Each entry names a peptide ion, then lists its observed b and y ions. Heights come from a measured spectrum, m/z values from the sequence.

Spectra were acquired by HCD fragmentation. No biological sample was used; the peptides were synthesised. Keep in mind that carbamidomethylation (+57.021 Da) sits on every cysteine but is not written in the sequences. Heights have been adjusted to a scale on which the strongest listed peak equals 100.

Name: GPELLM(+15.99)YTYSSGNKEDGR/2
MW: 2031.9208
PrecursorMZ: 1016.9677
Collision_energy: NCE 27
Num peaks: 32
155.081 8 b2
175.119 9 y1
232.140 94 y2
284.124 45 b3
347.167 28 y3
397.208 44 b4
476.210 25 y4
510.292 35 b5
604.305 15 y5
657.328 29 b6
718.348 9 y6
762.325 25 y13 2+
775.369 39 y7
818.867 50 y14 2+
820.391 30 b7
862.401 52 y8
875.409 69 y15 2+
921.439 14 b8
939.931 10 y16 2+
949.433 89 y9
988.457 15 y17 2+
1084.502 14 b9
1112.497 83 y10
1171.534 5 b10
1213.544 99 y11
1376.608 100 y12
1523.643 76 y13
1557.725 9 b14
1636.727 28 y14
1686.768 7 b15
1801.795 32 b16
1878.854 6 y16

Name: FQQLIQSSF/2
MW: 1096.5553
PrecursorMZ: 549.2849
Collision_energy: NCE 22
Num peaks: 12
166.086 100 y1
253.118 34 y2
276.134 11 b2
340.150 24 y3
404.193 14 b3
468.209 48 y4
517.277 35 b4
581.293 12 y5
630.361 43 b5
758.420 18 b6
845.452 11 b7
932.484 26 b8

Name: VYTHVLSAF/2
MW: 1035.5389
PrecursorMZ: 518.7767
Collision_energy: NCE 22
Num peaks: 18
166.086 100 y1
237.123 22 y2
263.139 9 b2
324.155 9 y3
357.203 1 b6 2+
400.719 3 b7 2+
436.237 7 b8 2+
437.239 3 y4
469.243 1 y8 2+
501.246 6 b4
536.308 1 y5
600.314 12 b5
673.367 1 y6
713.398 26 b6
774.414 20 y7
800.430 22 b7
871.467 47 b8
937.478 8 y8

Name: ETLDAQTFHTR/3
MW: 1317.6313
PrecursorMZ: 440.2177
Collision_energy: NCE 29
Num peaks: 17
175.119 12 y1
207.116 7 y3 2+
231.098 6 b2
276.167 24 y2
280.651 5 y4 2+
331.174 12 y5 2+
395.204 27 y6 2+
413.226 45 y3
430.722 52 y7 2+
488.236 89 y8 2+
544.778 18 y9 2+
560.294 46 y4
595.302 3 y10 2+
661.342 100 y5
789.400 23 y6
860.437 11 y7
975.464 12 y8